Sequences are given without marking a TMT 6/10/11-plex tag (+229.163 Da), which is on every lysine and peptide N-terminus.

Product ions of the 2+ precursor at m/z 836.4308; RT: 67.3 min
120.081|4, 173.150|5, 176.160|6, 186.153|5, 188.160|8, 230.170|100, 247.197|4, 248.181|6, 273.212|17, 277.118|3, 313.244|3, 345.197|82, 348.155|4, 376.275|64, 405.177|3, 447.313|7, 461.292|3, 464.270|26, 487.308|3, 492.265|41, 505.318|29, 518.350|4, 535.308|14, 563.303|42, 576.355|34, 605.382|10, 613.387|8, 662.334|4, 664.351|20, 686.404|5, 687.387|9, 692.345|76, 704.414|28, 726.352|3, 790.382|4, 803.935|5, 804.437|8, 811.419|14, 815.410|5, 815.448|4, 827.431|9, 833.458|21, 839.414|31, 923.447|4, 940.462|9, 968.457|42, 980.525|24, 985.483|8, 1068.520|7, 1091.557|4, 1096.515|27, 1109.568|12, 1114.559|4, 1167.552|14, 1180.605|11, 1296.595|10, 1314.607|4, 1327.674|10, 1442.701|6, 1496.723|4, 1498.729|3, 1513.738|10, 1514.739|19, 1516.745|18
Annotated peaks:
230.170  cleaved tag
345.197  b1
692.345  b4
376.275  y1
563.303  b3
968.457  b6
492.265  b2
576.355  y3
839.414  b5
505.318  y2
704.414  y4
1096.515  b7
464.270  a2
980.525  y6
833.458  y5
664.351  a4
811.419  a5
535.308  a3
1167.552  b8
1109.568  y7
1180.605  y8
1327.674  y9
1296.595  b9
940.462  a6
687.387  y4-NH3
827.431  precursor-H2O++
1068.520  a7
686.404  y4-H2O
815.448  y5-H2O
348.155  internal FAE
120.081  immonium F
1091.557  y7-H2O
277.118  internal EF
487.308  y2-H2O
405.177  internal FEQ
Ranked matches:
1) DFAEFEQAEK (prob. 99%)
Mods: only the fixed ones | Formula: C70[13C]8H116N14[15N]2O24 | Calculated mass: 1670.8557 Da | Mass error: -5.2 ppm | Matched intensity: 81% | Taxon: Drosophila melanogaster

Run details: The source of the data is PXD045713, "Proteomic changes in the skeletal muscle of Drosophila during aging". Biological source: Drosophila melanogaster. Sample details: run type: fraction series; strain: w1118; material: thorax (skeletal muscle), male; mixed conditions: age 1 week and 8 weeks; fraction: 3. The enzyme used for digestion was trypsin. Which instrument and fragmentation? Orbitrap Fusion and HCD.